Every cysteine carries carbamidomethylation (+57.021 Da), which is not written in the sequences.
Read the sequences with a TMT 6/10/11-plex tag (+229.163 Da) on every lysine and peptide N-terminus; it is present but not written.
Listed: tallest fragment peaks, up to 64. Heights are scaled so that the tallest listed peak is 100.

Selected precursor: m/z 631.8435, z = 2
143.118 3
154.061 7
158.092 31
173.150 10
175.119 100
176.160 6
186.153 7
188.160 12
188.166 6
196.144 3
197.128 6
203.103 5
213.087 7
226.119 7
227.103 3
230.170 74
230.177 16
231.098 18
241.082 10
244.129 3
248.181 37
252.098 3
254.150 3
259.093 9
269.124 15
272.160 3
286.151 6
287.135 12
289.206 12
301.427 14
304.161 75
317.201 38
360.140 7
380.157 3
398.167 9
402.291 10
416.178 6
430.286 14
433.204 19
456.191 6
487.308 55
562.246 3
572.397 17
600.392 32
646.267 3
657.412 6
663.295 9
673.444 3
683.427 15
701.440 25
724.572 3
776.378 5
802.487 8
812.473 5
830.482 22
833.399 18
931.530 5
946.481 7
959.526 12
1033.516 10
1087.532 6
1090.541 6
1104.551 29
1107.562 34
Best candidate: SLGITEEER
Assignment confidence: 55%
Could also be: LSGITEEER (20%)
These differ by one swap of neighbours.
Labelled peaks (top candidate): 175.119 -> y1 +R, 304.161 -> y2 +E, 433.204 -> y3 +E, 562.246 -> y4 +E, 663.295 -> y5 +T, 776.378 -> y6 +I, 833.399 -> y7 +G, 946.481 -> y8 +L, 317.201 -> b1 +S, 430.286 -> b2 +L, 487.308 -> b3 +G, 600.392 -> b4 +I, 701.440 -> b5 +T, 830.482 -> b6 +E, 959.526 -> b7 +E, 158.092 -> y1-17, 286.151 -> y2-18, 287.135 -> y2-17, 416.178 -> y3-17, 646.267 -> y5-17, 683.427 -> b5-18, 812.473 -> b6-18, 289.206 -> a1, 402.291 -> a2, 572.397 -> a4, 673.444 -> a5, 802.487 -> a6, 931.530 -> a7, 203.103 -> TE-28 internal, 213.087 -> TE-18 internal, 231.098 -> TE internal, 241.082 -> EE-18 internal, 254.150 -> GIT-18 internal, 259.093 -> EE internal, 272.160 -> GIT internal, 360.140 -> TEE internal, 230.170 -> tag ion

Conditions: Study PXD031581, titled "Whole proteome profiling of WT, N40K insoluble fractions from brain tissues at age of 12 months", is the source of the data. Species sampled: Mus musculus. Protein cleavage by trypsin. Instrument: Q Exactive HF (fragmentation by HCD).